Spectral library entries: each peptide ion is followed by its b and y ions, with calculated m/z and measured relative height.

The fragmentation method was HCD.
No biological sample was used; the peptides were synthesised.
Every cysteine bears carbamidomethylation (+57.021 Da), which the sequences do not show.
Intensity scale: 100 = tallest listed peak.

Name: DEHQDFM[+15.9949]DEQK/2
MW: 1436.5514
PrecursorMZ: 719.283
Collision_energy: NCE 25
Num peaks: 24
147.11 10 y1
245.08 3 b2
275.17 13 y2
382.14 28 b3
404.21 11 y3
510.19 17 b4
517.68 2 b8^2
519.24 7 y4
528.72 1 y8^2
582.20 2 b9^2
597.25 100 y9^2
625.22 15 b5
646.23 2 b10^2
661.77 32 y10^2
666.28 6 y5
772.29 7 b6
813.34 13 y6
919.33 8 b7
928.37 23 y7
1034.35 11 b8
1056.43 20 y8
1163.39 12 b9
1193.49 2 y9
1291.45 7 b10

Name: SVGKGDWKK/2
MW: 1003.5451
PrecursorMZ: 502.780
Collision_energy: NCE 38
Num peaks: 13
147.11 67 y1
187.11 42 b2
244.13 5 b3
275.21 33 y2
381.22 7 y6^2
409.73 15 y7^2
459.26 8 y8^2
461.29 48 y3
576.31 6 y4
633.34 60 y5
730.35 5 b7
761.43 11 y6
818.45 100 y7

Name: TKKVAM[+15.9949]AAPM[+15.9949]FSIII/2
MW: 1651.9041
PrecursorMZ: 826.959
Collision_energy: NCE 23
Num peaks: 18
230.15 2 b2
245.19 8 y2
457.31 2 b4
528.35 1 b5
531.28 2 b10^2
604.81 5 b11^2
648.33 13 b12^2
675.39 3 b6
704.87 69 b13^2
746.42 3 b7
761.41 100 b14^2
817.46 15 b8
836.46 12 y7
907.50 2 y8
1061.55 2 b10
1208.62 3 b11
1295.67 2 y12
1408.73 3 b13